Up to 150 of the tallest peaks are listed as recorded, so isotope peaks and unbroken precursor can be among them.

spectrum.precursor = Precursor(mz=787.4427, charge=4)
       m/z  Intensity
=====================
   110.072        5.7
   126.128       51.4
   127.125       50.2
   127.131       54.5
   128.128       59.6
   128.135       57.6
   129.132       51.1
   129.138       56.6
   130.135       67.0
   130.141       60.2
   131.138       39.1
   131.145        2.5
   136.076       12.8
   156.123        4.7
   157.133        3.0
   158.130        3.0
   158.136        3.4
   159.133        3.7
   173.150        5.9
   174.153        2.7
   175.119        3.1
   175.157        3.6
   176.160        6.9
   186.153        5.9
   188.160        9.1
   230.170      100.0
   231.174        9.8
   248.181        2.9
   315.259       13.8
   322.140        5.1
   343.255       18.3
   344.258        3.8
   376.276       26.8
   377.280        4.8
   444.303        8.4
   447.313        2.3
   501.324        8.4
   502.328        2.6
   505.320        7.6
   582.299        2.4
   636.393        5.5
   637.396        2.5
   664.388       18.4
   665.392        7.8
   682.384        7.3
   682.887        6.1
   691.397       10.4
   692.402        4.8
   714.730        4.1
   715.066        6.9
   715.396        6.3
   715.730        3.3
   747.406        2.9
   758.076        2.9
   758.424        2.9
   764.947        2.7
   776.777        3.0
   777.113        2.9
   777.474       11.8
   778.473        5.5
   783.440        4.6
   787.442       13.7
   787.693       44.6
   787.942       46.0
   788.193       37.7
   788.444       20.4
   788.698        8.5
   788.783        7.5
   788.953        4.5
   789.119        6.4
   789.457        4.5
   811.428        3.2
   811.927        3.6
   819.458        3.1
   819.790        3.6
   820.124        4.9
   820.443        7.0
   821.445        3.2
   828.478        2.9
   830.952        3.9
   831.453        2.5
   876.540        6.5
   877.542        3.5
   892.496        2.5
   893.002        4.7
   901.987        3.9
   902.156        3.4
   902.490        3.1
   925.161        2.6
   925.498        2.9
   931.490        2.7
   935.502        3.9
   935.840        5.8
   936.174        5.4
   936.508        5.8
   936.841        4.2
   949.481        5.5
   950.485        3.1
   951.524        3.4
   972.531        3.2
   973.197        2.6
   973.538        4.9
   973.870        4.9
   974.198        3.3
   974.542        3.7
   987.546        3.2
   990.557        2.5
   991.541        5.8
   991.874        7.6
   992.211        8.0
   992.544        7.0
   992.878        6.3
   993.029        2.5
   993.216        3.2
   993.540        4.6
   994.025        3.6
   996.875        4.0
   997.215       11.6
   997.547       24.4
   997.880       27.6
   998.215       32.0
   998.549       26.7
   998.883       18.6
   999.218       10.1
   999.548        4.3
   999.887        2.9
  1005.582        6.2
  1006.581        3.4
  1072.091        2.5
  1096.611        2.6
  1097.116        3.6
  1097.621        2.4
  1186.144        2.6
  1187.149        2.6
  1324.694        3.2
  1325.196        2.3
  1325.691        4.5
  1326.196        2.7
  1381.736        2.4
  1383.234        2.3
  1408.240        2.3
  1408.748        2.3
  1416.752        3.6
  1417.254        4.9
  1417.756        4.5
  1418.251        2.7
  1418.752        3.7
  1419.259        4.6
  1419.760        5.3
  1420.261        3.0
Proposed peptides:
  (+229.16)-ITGYIVEYK(+229.16)EEGK(+229.16)EEWEK(+229.16), 99%
Mods: a TMT 6/10/11-plex tag on the N-terminus, a TMT 6/10/11-plex tag on K9, a TMT 6/10/11-plex tag on K13 and a TMT 6/10/11-plex tag on K18 | Chemical formula: C134[13C]16H232N26[15N]4O42 | Calculated mass: 3145.7359 Da | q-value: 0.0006 | Protein: Titin (Ttn, A2ASS6) | Organism: Mus musculus | Precursor neutral mass: 3145.742 Da
Marked peaks:
230.170  tag ion
130.135  reporter
130.141  reporter
128.128  reporter
128.135  reporter
129.138  reporter
127.131  reporter
126.128  reporter
129.132  reporter
127.125  reporter
787.942  p++++ 2nd isotope
787.693  p++++ isotope
131.138  reporter
788.193  p++++ 3rd isotope
376.276  y1
664.388  b4
343.255  b1
315.259  a1
787.442  p++++
136.076  Y immonium
777.474  b5
691.397  y3
231.174  tag ion isotope
444.303  b2
501.324  b3
665.392  b4 isotope
505.320  y2
682.384  y7++
820.443  y4
715.066  y11+++ isotope
876.540  b6
715.396  y11+++ 2nd isotope
1005.582  b7
682.887  y7++ isotope
936.508  y17+++ 3rd isotope
935.840  y17+++ isotope
636.393  a4
778.473  b5 isotope
949.481  y5
936.174  y17+++ 2nd isotope
322.140  TGY internal
820.124  b15+++ 2nd isotope
692.402  y3 isotope
377.280  y1 isotope
893.002  b11++ isotope
714.730  y11+++
935.502  y17+++
344.258  b1 isotope
819.790  b15+++ isotope
811.927  y9++ isotope
877.542  b6 isotope
1006.581  b7 isotope
715.730  y11+++ 3rd isotope
811.428  y9++
821.445  y4 isotope
819.458  b15+++
950.485  y5 isotope
502.328  b3 isotope
892.496  b11++
131.145  reporter
637.396  a4 isotope

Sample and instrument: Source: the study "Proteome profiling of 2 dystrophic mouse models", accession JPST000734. The sample derives from Mus musculus. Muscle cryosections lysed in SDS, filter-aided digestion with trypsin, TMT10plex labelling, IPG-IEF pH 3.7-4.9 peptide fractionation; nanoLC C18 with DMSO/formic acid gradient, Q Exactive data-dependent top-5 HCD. Recorded for this sample: strain: C57BL/6 background; material: tibialis anterior muscle; health: mixed: healthy and Duchenne muscular dystrophy models; time: 80 weeks of age; multiplexed genotypes: wild type, mdx, mdx52 (3 mice each); fraction: IEF fraction 57. Digestion of the proteins employed trypsin. Instrument = Q Exactive; fragmentation = HCD.